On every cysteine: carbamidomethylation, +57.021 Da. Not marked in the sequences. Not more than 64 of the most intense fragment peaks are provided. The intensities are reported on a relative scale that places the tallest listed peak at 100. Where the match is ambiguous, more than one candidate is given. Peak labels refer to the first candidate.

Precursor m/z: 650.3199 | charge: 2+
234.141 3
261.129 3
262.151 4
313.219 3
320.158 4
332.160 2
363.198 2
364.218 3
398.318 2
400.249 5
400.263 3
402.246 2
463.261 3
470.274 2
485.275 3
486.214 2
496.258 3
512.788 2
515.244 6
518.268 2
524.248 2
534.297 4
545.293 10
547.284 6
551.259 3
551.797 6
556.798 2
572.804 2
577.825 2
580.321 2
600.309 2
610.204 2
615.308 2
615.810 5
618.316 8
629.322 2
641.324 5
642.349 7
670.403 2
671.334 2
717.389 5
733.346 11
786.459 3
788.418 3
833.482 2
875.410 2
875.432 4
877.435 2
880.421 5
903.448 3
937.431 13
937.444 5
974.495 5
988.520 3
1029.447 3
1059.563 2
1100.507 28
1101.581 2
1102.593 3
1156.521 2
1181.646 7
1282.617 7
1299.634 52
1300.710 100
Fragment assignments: y3 +QVR 402.246, y6 +TDD 733.346, y7 +F 880.421, y8 +G 937.431, y9 +Y 1100.507, b3 +AKY 363.198, parent-H2O²⁺ 641.324, parent 1299.634
Best candidate: AKYGFTDDQVR, 95%
PTMs: none; Calculated mass: 1298.6255 Da; Precursor error: -0.2 ppm; Explained intensity: 29%; Cleavages seen: 5 of 10; Protein match: ABC transporter substrate-binding protein (CCNA_02716, A0A0H3CCW7); Residues: 157-167; Neutral mass: 1298.625 Da; Order not fixed by the main ion series: A1-K2, T6-D8, Q9-R11
Probable second peptide in the scan: KIALGGGAYHVSK (2+), giving y4 470.274, y9 875.432, y10 988.520, y11 1059.563

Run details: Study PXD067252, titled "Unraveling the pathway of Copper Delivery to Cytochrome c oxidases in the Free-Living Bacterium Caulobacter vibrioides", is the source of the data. The sample was obtained from Caulobacter vibrioides NA1000. The sample: strain: NA1000; material: whole cells. Proteins were cut into peptides with trypsin. Instrument = timsTOF Pro.